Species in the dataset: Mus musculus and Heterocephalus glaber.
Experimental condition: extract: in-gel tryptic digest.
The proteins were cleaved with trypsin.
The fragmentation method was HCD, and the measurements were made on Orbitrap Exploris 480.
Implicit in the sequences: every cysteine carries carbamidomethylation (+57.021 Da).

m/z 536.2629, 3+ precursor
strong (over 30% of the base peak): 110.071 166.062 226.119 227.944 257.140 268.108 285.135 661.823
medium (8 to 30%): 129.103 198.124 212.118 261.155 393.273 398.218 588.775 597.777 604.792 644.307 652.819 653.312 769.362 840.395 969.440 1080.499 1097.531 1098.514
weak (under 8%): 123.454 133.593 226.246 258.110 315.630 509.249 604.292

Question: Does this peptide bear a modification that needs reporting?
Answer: Negative.

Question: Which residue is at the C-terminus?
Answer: Residue: lysine (K).

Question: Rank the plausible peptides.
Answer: FHPQKEAENQHNK
Confidence: 99%

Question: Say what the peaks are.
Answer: 110.071 = immonium H; 129.103 = y(1)-H2O; 198.124 = internal PQ-CO; 226.119 = internal PQ; 257.140 = a(2); 261.155 = y(2); 285.135 = b(2); 398.218 = y(3); 509.249 = y(4)-NH3; 604.292 = y(10)-H2O^2; 604.792 = y(10)-NH3^2; 652.819 = y(11)-H2O^2; 653.312 = y(11)-NH3^2; 661.823 = y(11)^2; 769.362 = y(6); 840.395 = y(7); 969.440 = y(8); 1080.499 = y(9)-NH3; 1097.531 = y(9)

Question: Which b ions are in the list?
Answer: b2.